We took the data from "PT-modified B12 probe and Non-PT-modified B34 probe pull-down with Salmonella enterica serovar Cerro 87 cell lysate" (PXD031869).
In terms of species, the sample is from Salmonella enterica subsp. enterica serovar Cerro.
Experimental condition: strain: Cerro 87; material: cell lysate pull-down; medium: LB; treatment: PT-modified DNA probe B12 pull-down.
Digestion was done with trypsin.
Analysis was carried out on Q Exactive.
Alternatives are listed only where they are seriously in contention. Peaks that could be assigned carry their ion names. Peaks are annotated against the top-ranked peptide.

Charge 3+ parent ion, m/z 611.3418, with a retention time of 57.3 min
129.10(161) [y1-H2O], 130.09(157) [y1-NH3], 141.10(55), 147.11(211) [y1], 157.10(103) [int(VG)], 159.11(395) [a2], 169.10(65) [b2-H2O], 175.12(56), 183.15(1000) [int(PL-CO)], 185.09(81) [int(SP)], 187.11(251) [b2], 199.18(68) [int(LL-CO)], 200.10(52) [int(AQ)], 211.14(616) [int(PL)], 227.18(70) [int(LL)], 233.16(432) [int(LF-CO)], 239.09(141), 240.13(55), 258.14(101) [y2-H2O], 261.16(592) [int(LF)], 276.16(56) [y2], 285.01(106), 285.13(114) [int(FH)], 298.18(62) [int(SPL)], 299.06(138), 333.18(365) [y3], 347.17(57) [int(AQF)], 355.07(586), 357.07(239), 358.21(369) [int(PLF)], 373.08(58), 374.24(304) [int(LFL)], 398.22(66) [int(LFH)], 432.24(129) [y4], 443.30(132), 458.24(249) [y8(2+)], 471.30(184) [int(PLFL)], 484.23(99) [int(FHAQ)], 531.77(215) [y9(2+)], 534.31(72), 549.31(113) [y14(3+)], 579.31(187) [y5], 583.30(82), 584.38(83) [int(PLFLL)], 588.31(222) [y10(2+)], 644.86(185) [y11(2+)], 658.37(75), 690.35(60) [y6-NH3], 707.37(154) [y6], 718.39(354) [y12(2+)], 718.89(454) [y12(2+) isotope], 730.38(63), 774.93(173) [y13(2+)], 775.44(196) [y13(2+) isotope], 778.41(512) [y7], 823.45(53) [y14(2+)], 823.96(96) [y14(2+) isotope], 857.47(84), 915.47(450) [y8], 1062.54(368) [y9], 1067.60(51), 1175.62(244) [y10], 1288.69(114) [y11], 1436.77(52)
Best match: VSPLFLLFHAQFVGEK
How sure: confident, 99%
Other contenders: none close
Precursor mass error: +0.2 ppm
Bonds covered: 14 of 15
Protein: DNA phosphorothioation protein DptG (dptG, E2D682)
Protein's organism: Salmonella enterica
Observed mass: 1831.004 Da